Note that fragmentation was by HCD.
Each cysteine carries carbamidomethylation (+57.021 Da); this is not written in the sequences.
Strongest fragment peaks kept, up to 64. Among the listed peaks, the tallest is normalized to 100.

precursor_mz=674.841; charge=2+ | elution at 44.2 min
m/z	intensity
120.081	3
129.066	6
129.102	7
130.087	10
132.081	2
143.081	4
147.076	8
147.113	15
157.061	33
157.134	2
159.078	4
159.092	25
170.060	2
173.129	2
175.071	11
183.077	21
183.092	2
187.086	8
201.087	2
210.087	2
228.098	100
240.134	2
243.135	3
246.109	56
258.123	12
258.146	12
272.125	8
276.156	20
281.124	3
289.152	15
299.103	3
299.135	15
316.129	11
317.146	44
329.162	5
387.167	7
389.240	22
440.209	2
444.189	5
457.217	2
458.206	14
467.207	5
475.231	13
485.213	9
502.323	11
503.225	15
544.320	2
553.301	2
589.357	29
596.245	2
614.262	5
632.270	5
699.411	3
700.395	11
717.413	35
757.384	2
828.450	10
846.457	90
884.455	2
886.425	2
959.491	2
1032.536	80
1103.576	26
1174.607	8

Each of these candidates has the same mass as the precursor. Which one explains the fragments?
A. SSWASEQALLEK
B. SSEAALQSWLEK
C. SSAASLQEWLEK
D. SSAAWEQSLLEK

D
Matched b and y ions per candidate: 6 for A, 5 for B, 9 for C and 15 for D.

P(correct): 0.99
Explained peaks: 228.098 is b3-H2O | 846.457 is y7 | 1032.536 is y8 | 246.109 is b3 | 317.146 is b4 | 717.413 is y6 | 157.061 is b2-H2O | 589.357 is y5 | 1103.576 is y9 | 159.092 is W immonium | 389.240 is y3 | 276.156 is y2 | 503.225 is b5 | 299.135 is b4-H2O | 147.113 is y1 | 289.152 is a4 | 458.206 is int(AAWE) | 475.231 is a5 | 258.146 is y2-H2O | 258.123 is int(AW) | 700.395 is y6-NH3 | 502.323 is y4 | 316.129 is int(WE) | 175.071 is b2 | 828.450 is y7-H2O | 130.087 is y1-NH3 | 485.213 is b5-H2O | 1174.607 is y10 | 147.076 is a2 | 129.102 is y1-H2O | 387.167 is int(AWE) | 632.270 is b6 | 614.262 is b6-H2O | 329.162 is int(AAW) | 444.189 is int(WEQ) | 143.081 is int(AA) | 159.078 is int(SA) | 243.135 is int(LE) | 699.411 is y6-H2O